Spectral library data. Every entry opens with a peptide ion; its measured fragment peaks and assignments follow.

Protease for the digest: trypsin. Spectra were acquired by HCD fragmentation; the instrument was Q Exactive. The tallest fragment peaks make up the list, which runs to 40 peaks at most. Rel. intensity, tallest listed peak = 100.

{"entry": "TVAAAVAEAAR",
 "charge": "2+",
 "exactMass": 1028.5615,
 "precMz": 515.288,
 "x": [72.08, 74.06, 84.08, 86.10, 92.16, 101.07, 102.06, 115.09, 127.09, 128.11, 129.10, 136.08, 143.08, 143.12, 169.10, 171.11, 173.09, 173.13, 175.12, 201.09, 201.12, 203.08, 214.12, 242.15, 254.15, 272.16, 297.16, 300.17, 313.19, 317.19, 325.19, 343.20, 396.22, 414.23, 446.24, 517.27, 616.34, 687.38, 758.41, 829.45],
 "h": [13, 3, 2, 5, 2, 7, 2, 3, 2, 4, 5, 2, 6, 3, 2, 4, 2, 100, 9, 2, 39, 2, 5, 3, 3, 13, 2, 2, 4, 7, 2, 4, 3, 2, 5, 16, 13, 16, 13, 41],
 "annotation": ["immonium V", "a1", "", "", "", "", "immonium E", "int AA-CO", "", "", "", "", "int AA", "int VA-CO", "", "int VA", "int AE-CO", "a2", "y1", "int AE", "b2", "", "int AAA", "int VAA", "b3-H2O", "b3", "", "y3-NH3", "int VAAA", "y3", "b4-H2O", "b4", "b5-H2O", "b5", "y4", "y5", "y6", "y7", "y8", "y9"]}
P(correct): 99%

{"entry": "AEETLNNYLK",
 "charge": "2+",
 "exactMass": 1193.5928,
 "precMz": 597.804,
 "x": [84.04, 84.08, 86.10, 102.06, 129.10, 130.09, 136.08, 147.11, 155.08, 157.10, 167.08, 173.09, 175.12, 178.09, 185.09, 201.09, 213.09, 223.11, 229.09, 231.10, 238.12, 251.10, 256.13, 260.20, 326.11, 327.17, 330.13, 392.16, 413.14, 423.26, 452.16, 470.17, 537.30, 617.23, 651.35, 688.27, 764.43, 865.48, 976.51, 994.52],
 "h": [14, 14, 27, 46, 15, 15, 48, 26, 24, 10, 11, 100, 60, 8, 16, 70, 8, 23, 9, 6, 14, 7, 13, 10, 20, 11, 6, 8, 14, 9, 6, 37, 11, 23, 23, 10, 15, 20, 6, 20],
 "annotation": ["immonium E-H2O", "immonium K-NH3", "immonium L/I", "immonium E", "y1-H2O", "y1-NH3", "immonium Y", "y1", "", "", "", "a2", "", "", "", "b2", "int ET-H2O", "", "int NN", "int ET", "", "", "", "y2", "", "", "b3", "int NNY", "", "y3", "", "", "y4", "", "y5", "", "y6", "y7", "y8-H2O", "y8"]}
P(correct): 99%

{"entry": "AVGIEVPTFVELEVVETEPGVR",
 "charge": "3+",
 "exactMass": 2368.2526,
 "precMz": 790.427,
 "x": [171.11, 175.12, 201.12, 228.13, 229.12, 243.13, 300.16, 313.22, 328.17, 341.22, 346.18, 357.18, 360.17, 399.22, 411.24, 428.26, 433.22, 445.25, 456.25, 470.26, 501.18, 541.34, 557.31, 569.33, 574.29, 658.35, 687.37, 769.38, 787.39, 816.41, 886.46, 914.50, 915.49, 985.53, 1014.56, 1114.57, 1142.62, 1143.60, 1227.66, 1357.70],
 "h": [30, 15, 19, 25, 18, 15, 16, 15, 11, 14, 13, 9, 10, 12, 19, 100, 13, 11, 8, 24, 7, 11, 21, 22, 32, 52, 17, 8, 79, 21, 78, 15, 22, 29, 10, 27, 15, 17, 10, 8],
 "annotation": ["b2", "y1", "int EV-CO", "b3", "int EV", "int IE", "int GIE", "a4", "int PTF-H2O", "b4", "int PTF", "", "", "int VGIE", "y4-NH3", "y4", "", "int VPTF", "", "b5", "", "a6", "y5", "b6", "int PTFVE", "y6", "int PTFVEL", "y7-H2O", "y7", "", "y8", "b9", "", "y9", "", "y10", "b11", "", "y11", ""]}
P(correct): 99%